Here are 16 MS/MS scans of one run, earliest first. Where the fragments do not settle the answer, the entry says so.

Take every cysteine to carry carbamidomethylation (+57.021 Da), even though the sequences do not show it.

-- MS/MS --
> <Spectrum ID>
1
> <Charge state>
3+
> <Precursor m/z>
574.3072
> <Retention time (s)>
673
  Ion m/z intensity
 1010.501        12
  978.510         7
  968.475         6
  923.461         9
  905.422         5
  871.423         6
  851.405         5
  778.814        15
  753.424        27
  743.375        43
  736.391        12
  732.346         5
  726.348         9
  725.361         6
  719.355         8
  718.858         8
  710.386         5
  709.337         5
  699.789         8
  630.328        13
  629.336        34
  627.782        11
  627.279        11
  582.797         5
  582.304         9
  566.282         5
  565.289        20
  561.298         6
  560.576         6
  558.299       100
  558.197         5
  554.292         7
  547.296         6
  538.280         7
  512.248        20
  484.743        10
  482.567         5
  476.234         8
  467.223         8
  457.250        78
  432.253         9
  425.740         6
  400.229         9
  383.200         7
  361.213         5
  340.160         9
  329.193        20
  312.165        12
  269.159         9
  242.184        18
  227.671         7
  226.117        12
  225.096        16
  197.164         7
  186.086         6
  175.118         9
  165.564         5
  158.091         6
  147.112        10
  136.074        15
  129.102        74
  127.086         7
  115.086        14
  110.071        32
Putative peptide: KLPK[Carbamyl]NEPQNATGAPGR
Probability correct: 0.85
Lower-ranked matches: none
Peak labels:
y1-NH3	158.091
y1	175.118
NA internal	186.086
PQ internal	226.117
b2	242.184
PK[Carbamyl] internal	269.159
y3-NH3	312.165
y3	329.193
PQN internal	340.160
y4-NH3	383.200
y4	400.229
b7^2	425.740
y5	457.250
y10-NH3^2	476.234
y10^2	484.743
b9-NH3^2	538.280
y6	558.299
b10^2	582.304
y7	629.336
y8-H2O	725.361
y8-NH3	726.348
b6-NH3	736.391
y8	743.375
b6	753.424
y9	871.423
y10	968.475

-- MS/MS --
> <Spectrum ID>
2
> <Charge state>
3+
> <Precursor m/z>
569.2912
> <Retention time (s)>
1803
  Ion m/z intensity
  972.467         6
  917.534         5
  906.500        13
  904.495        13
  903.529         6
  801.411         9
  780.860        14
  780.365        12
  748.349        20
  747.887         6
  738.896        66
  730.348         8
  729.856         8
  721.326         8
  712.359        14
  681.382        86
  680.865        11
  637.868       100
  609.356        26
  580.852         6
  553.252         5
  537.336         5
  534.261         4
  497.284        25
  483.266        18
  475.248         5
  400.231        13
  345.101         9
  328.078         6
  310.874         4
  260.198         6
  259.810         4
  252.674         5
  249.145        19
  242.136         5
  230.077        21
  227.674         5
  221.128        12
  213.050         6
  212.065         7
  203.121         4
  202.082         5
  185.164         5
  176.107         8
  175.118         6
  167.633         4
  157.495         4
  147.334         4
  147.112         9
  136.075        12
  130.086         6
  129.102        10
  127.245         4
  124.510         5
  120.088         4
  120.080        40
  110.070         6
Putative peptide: DNDSGGSR[Methyl]PPLLPPGGR
Probability correct: 0.55
Lower-ranked matches: none
Peak labels:
y1	175.118
a2	202.082
b2-H2O	212.065
b2-NH3	213.050
b2	230.077
y5^2	242.136
b3-NH3	328.078
b3	345.101
y5	483.266
y10^2	537.336
y11^2	580.852
y12^2	609.356
y13^2	637.868
y14^2	681.382
y15^2	738.896
y9	903.529

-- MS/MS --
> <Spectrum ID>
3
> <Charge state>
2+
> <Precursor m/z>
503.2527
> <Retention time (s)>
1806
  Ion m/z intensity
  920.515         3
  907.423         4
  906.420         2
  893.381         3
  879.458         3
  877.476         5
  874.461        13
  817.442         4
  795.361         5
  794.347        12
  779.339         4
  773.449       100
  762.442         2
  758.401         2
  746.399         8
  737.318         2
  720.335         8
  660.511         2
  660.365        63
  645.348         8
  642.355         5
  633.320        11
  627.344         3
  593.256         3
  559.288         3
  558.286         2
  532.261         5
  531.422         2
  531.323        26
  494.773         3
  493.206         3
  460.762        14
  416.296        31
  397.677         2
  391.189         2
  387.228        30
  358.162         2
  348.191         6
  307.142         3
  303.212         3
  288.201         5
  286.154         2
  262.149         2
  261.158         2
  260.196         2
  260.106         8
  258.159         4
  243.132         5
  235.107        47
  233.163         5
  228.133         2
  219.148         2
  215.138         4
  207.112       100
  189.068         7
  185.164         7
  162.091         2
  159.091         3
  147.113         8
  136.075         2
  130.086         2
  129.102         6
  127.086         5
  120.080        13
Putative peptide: MGALELESR
Probability correct: 0.80
Lower-ranked matches: none
Peak labels:
b2	189.068
b3	260.106
y2	262.149
y3	391.189
y5	633.320
y6	746.399
y7	817.442
y8	874.461

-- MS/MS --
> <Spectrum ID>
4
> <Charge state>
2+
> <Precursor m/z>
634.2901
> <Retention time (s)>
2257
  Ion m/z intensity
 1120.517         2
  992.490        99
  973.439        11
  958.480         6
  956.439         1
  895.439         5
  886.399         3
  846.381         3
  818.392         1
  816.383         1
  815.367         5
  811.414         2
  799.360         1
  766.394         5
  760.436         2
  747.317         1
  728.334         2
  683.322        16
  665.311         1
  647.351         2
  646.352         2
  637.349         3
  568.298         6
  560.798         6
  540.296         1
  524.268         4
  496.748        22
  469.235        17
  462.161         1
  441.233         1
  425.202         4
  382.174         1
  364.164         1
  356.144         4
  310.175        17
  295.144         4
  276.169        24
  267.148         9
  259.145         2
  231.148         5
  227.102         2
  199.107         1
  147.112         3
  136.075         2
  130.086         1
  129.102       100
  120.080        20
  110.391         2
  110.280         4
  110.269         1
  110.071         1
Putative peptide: FFSASCVPGAD[Dehydrated]K
Probability correct: 0.85
Lower-ranked matches: none
Peak labels:
immonium F	120.080
y1-H2O	129.102
y1-NH3	130.086
y1	147.112
y2-NH3	227.102
a2	267.148
b2	295.144
b3-H2O	364.164
b3	382.174
y5	469.235
y6	568.298
y7	728.334
y8	815.367
y9	886.399
y10	973.439
y11	1120.517

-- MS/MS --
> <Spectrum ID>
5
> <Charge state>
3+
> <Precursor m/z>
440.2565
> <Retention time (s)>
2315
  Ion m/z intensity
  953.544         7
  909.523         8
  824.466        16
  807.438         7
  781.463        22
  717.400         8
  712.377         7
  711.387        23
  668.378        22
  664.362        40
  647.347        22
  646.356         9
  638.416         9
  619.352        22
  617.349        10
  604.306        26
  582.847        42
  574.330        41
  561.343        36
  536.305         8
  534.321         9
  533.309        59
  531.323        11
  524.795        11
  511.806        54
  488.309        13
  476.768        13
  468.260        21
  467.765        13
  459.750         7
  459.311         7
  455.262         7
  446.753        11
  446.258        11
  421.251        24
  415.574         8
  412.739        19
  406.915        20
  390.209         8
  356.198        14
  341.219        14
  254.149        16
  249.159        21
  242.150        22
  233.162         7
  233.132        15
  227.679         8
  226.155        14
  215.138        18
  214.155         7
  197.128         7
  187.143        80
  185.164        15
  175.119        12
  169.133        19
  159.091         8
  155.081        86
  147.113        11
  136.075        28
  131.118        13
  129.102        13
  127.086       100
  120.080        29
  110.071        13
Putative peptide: GPVLQLHDLK[Carbamyl]R
Probability correct: 0.85
Lower-ranked matches: none
Peak labels:
immonium H	110.071
a2	127.086
b2	155.081
PV-CO internal	169.133
y1	175.119
PV internal	197.128
LQ-CO internal	214.155
a3	226.155
LQ internal	242.150
b3	254.149
VLQ internal	341.219
y5^2	356.198
y6^2	412.739
y10^3	421.251
y7-H2O^2	467.765
y7-NH3^2	468.260
y7^2	476.768
y8-NH3^2	524.795
y8^2	533.309
y4	574.330
y9^2	582.847
y5	711.387
y6-NH3	807.438
y6	824.466

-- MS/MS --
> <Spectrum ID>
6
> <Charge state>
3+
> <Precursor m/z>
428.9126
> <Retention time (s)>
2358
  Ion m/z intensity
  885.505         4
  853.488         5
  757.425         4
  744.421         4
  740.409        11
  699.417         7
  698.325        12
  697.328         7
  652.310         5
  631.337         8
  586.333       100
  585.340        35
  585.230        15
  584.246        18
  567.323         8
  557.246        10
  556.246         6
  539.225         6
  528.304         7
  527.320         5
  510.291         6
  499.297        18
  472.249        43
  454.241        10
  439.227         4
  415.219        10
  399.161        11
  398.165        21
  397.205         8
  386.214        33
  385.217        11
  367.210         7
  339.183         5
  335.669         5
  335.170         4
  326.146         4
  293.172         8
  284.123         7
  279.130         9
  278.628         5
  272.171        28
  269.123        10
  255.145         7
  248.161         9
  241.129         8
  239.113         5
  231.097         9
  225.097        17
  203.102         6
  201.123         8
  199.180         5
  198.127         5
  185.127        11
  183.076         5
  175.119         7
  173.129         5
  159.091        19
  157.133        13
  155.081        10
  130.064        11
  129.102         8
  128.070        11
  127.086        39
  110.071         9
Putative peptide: LATELK[Carbamyl]SLNPR
Probability correct: 0.90
Lower-ranked matches: none
Peak labels:
a2	157.133
y1	175.119
b2	185.127
y2-NH3	255.145
y2	272.171
y3	386.214
b4-H2O	397.205
b4	415.219
y4	499.297
b5-H2O	510.291
b5	528.304
y5	586.333
y6-NH3	740.409
y6	757.425
y7-NH3	853.488

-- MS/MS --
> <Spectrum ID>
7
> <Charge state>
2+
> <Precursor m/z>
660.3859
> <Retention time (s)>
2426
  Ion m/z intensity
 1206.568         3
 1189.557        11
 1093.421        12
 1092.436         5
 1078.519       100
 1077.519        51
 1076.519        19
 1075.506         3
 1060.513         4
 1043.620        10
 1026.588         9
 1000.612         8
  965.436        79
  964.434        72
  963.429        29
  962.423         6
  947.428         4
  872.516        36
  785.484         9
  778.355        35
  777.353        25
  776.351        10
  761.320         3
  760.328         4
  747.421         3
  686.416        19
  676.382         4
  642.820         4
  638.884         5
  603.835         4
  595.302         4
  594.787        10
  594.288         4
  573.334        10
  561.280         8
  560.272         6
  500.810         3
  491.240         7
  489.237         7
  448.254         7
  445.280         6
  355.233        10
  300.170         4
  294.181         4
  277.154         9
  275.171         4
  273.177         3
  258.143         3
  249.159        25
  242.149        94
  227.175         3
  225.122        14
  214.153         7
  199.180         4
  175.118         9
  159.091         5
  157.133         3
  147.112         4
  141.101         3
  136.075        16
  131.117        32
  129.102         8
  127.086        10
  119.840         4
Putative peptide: IYK[Carbamyl]SVIQAVQK
Probability correct: 0.90
Lower-ranked matches: none
Peak labels:
y1-H2O	129.102
immonium Y	136.075
y1	147.112
a2	249.159
y2-NH3	258.143
y2	275.171
b2	277.154
y4	445.280
b3	448.254
y5	573.334
y6	686.416
y7	785.484
y8	872.516
y9-NH3	1026.588
y9	1043.620

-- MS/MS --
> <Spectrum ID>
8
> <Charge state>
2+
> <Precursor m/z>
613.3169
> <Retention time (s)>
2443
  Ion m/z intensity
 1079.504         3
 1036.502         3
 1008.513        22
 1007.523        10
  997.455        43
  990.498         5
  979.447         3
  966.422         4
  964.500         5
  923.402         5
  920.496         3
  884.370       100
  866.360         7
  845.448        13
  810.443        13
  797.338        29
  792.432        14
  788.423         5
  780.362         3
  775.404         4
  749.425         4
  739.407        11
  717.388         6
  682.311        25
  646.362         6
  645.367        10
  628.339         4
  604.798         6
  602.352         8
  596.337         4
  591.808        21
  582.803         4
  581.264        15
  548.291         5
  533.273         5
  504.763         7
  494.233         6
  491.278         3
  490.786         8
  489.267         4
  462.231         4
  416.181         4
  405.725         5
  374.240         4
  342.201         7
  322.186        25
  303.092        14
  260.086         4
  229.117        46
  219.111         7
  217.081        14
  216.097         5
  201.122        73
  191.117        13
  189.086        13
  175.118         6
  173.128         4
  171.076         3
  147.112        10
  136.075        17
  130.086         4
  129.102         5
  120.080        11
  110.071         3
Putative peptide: AFSQFGK[Carbamyl]LER
Probability correct: 0.35
Lower-ranked matches: none
Peak labels:
immonium F	120.080
y1	175.118
a2	191.117
b2	219.111
b5	581.264
parent-NH3^2	604.798
y5-NH3	628.339
y5	645.367
y6-NH3	775.404
y6	792.432
y7	920.496
y8-NH3	990.498
y8	1007.523

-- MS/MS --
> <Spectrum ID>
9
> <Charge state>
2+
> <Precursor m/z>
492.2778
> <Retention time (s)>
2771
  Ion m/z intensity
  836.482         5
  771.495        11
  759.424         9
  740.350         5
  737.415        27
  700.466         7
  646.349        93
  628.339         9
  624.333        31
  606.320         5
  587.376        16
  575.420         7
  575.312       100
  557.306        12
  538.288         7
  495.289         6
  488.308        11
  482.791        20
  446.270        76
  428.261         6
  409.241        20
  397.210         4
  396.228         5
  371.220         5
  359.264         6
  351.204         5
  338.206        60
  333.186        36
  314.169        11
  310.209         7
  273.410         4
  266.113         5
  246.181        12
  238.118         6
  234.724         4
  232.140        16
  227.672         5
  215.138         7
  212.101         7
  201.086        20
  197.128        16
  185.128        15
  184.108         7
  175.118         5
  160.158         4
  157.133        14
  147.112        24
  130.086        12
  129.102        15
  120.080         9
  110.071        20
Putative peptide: [Glu->pyro-Glu]-EILAELTGR
Probability correct: 0.75
Lower-ranked matches: none
Peak labels:
LA-CO internal	157.133
y1	175.118
LA internal	185.128
a2	197.128
AE internal	201.086
LT internal	215.138
y2	232.140
a3	310.209
LAE internal	314.169
y3	333.186
b3	338.206
b4	409.241
y4-H2O	428.261
y4	446.270
b5	538.288
y5-H2O	557.306
y5	575.312
y6-H2O	628.339
y6	646.349

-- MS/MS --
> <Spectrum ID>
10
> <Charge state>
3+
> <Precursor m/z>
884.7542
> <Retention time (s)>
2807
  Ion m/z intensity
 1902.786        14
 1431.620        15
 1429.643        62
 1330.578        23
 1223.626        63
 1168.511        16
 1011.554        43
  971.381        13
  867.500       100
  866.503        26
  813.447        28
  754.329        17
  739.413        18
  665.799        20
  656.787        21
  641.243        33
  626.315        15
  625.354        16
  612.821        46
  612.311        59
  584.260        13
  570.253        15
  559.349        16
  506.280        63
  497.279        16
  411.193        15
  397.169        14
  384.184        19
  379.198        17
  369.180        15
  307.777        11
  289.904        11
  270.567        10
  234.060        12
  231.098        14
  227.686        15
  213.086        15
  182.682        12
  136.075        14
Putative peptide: TETSASPHCPVYVPDPTSTIKPGPN
Probability correct: 0.90
Lower-ranked matches: none
Peak labels:
immonium Y	136.075
b2-H2O	213.086
b2	231.098
y4	384.184
y10-H2O^2	497.279
y10^2	506.280
b11^2	584.260
y12^2	612.311
y6	625.354
b12-H2O^2	656.787
b12^2	665.799
y8	813.447
b9	971.381
y10	1011.554
y12	1223.626
b12	1330.578
b13	1429.643

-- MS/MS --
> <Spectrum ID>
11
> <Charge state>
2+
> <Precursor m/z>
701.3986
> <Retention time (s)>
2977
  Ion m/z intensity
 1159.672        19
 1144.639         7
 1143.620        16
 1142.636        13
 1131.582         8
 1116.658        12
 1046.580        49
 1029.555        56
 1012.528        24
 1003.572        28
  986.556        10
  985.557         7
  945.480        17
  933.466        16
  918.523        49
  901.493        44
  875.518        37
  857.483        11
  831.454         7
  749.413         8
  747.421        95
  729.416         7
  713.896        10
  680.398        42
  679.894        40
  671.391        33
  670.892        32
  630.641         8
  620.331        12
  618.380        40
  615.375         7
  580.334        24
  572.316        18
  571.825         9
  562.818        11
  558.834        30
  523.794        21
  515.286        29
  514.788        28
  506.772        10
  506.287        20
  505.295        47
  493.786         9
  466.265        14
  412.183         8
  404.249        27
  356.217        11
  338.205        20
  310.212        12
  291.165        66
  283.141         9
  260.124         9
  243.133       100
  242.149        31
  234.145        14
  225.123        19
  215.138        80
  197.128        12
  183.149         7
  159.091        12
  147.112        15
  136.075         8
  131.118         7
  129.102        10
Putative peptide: ELIQK[Carbamyl]ELTIGSK
Probability correct: 0.90
Lower-ranked matches: none
Peak labels:
y1-H2O	129.102
y1	147.112
a2	215.138
b2-H2O	225.123
y2	234.145
IQ internal	242.149
b2	243.133
y3	291.165
b3-H2O	338.205
b3	356.217
y4	404.249
b4-H2O	466.265
y5	505.295
y9-H2O^2	514.788
y9-NH3^2	515.286
y9^2	523.794
y10-NH3^2	571.825
y10^2	580.334
y6	618.380
y7-H2O	729.416
y7	747.421
y8-NH3	901.493
y8	918.523
y9-NH3	1029.555
y9	1046.580
y10-NH3	1142.636
y10	1159.672

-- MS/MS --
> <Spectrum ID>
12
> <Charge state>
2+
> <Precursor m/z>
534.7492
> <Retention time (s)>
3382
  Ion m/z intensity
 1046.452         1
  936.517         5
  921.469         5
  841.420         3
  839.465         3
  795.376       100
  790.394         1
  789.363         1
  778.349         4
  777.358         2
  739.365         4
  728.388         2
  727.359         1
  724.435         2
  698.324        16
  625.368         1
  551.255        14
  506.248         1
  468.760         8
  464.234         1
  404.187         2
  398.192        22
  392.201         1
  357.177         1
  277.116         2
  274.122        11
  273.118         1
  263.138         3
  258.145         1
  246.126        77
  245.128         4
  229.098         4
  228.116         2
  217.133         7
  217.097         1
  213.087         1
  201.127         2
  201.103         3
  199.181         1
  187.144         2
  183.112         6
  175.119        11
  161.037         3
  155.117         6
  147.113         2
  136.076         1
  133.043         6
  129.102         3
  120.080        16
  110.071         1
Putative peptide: CLPFFNDR
Probability correct: 0.99
Lower-ranked matches: none
Peak labels:
immonium F	120.080
a1	133.043
y1	175.119
PF-CO internal	217.133
PF internal	245.128
a2	246.126
y2-NH3	273.118
b2	274.122
y6^2	398.192
y3	404.187
y4	551.255
y5	698.324
y6-NH3	778.349
y6	795.376

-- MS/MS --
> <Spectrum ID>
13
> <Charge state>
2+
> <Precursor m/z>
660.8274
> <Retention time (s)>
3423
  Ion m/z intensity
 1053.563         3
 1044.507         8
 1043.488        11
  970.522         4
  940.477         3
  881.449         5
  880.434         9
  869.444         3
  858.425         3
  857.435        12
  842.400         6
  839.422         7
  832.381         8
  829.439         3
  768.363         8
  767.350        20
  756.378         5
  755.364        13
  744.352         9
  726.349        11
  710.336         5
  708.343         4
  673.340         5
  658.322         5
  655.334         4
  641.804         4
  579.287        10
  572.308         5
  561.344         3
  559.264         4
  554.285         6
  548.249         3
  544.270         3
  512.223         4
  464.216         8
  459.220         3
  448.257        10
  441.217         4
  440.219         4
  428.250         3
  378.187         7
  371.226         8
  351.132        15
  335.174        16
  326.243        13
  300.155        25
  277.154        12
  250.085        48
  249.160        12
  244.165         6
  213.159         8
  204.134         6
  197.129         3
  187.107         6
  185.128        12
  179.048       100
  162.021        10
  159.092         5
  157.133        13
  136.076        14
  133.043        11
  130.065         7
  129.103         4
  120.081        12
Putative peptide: ALDVGSGSGILTAC
Probability correct: 0.99
Lower-ranked matches: none
Peak labels:
immonium C(cam)	133.043
a2	157.133
y1	179.048
b2	185.128
y2	250.085
b3	300.155
y3	351.132
SGIL internal	371.226
y4	464.216
b9	744.352
a10	829.439
b10-H2O	839.422
b10	857.435
b11	970.522
b12-H2O	1053.563

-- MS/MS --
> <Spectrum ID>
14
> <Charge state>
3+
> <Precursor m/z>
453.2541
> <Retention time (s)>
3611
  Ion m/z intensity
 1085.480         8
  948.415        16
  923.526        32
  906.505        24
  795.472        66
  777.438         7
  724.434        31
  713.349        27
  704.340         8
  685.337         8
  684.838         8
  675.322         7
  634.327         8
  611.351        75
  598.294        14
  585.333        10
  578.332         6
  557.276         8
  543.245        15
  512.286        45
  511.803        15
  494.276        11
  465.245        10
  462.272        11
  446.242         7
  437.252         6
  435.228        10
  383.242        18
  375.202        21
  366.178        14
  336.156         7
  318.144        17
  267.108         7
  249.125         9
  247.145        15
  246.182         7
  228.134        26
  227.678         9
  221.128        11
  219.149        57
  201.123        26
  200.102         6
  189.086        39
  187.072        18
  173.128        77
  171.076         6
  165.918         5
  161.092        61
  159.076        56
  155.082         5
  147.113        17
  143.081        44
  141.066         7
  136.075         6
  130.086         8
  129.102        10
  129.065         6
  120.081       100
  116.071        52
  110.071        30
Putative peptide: STFVQALVEHVK
Probability correct: 0.99
Lower-ranked matches: none
Peak labels:
immonium H	110.071
immonium F	120.081
y1-H2O	129.102
y1-NH3	130.086
y1	147.113
a2	161.092
b2-H2O	171.076
b2	189.086
QA internal	200.102
FV-CO internal	219.149
TF-CO internal	221.128
VQ internal	228.134
y2	246.182
FV internal	247.145
TF internal	249.125
EH internal	267.108
b3-H2O	318.144
b3	336.156
VEH internal	366.178
FVQ internal	375.202
y3	383.242
b4	435.228
FVQA internal	446.242
y8^2	462.272
VEHV internal	465.245
y4-H2O	494.276
y9^2	511.803
y4	512.286
y10^2	585.333
y5	611.351
b6	634.327
y6	724.434
y7	795.472
y8-NH3	906.505
y8	923.526

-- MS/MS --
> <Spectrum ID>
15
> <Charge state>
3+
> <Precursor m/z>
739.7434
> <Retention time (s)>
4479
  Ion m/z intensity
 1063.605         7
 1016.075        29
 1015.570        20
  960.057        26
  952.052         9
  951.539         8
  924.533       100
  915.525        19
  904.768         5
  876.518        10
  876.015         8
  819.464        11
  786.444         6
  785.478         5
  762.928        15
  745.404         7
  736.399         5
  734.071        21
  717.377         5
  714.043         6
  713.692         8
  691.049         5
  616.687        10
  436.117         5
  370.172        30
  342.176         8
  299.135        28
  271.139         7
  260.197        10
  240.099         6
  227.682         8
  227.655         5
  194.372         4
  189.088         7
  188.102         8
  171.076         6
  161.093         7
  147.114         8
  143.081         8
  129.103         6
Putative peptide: ST[Dehydrated]QAPLIIRPDSGNPLDTVLK
Probability correct: 0.20
Lower-ranked matches: S[Dehydrated]TQAPLIIRPDSGNPLDTVLK (0.15)
The site of the modification is ambiguous.
Peak labels (best match):
y1-H2O	129.103
a2	143.081
y1	147.114
b2	171.076
y2	260.197
a3	271.139
b3	299.135
a4	342.176
b4	370.172
parent-NH3^3	734.071
y14^2	762.928
y7	785.478
y15^2	819.464
y16^2	876.015
y16^2 13C	876.518
y17-H2O^2	915.525
y17^2	924.533
y18-NH3^2	951.539
y18^2	960.057
y19-NH3^2	1015.570
y19-NH3^2 13C	1016.075

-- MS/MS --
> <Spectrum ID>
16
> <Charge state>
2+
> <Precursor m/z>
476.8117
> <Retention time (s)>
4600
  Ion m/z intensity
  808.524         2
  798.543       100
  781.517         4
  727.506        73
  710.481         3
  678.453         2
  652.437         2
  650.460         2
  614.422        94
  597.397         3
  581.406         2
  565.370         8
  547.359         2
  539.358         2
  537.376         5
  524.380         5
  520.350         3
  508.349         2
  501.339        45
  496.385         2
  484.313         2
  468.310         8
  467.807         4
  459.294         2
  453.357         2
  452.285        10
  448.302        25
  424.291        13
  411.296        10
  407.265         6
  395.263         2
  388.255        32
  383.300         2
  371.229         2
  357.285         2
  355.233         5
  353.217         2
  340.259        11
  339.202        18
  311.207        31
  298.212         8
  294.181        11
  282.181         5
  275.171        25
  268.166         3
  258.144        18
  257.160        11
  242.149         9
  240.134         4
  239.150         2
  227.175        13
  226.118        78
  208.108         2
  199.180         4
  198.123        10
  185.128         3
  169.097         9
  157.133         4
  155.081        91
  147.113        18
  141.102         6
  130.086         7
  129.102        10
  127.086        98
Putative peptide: GPALLLLQK
Probability correct: 0.99
Lower-ranked matches: none
Peak labels:
a2	127.086
y1-H2O	129.102
y1-NH3	130.086
PA-CO internal	141.102
y1	147.113
b2	155.081
AL-CO internal	157.133
PA internal	169.097
AL internal	185.128
a3	198.123
LL-CO internal	199.180
b3-H2O	208.108
b3	226.118
LL internal	227.175
LQ internal	242.149
y2-H2O	257.160
y2-NH3	258.144
y2	275.171
PAL internal	282.181
ALL internal	298.212
a4	311.207
b4	339.202
LLL internal	340.259
LLQ internal	355.233
y3-NH3	371.229
y3	388.255
PALL internal	395.263
ALLL internal	411.296
a5	424.291
y8^2	448.302
b5	452.285
parent-H2O^2	467.807
y4-NH3	484.313
y4	501.339
PALLL internal	508.349
a6	537.376
b6-H2O	547.359
b6	565.370
y5-NH3	597.397
y5	614.422
a7	650.460
b7	678.453
y6-NH3	710.481
y6	727.506
y7-NH3	781.517
y7	798.543

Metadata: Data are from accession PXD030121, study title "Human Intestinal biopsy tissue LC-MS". The sample originates from Homo sapiens. Proteomic analysis of colon biopsy tissue from ulcerative colitis patients, comparing responders and non-responders to infliximab, and severe versus mild disease without infliximab history. The aim is to identify candidate drug targets and predictors of non-response to infliximab. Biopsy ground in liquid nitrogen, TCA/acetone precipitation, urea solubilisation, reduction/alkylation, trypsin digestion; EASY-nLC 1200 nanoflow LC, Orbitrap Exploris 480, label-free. Conditions of this sample: material: colon biopsy tissue; clinical group: severe ulcerative colitis; treatment: none (no infliximab history). The digestion used trypsin. Acquisition: HCD on Orbitrap Exploris 480.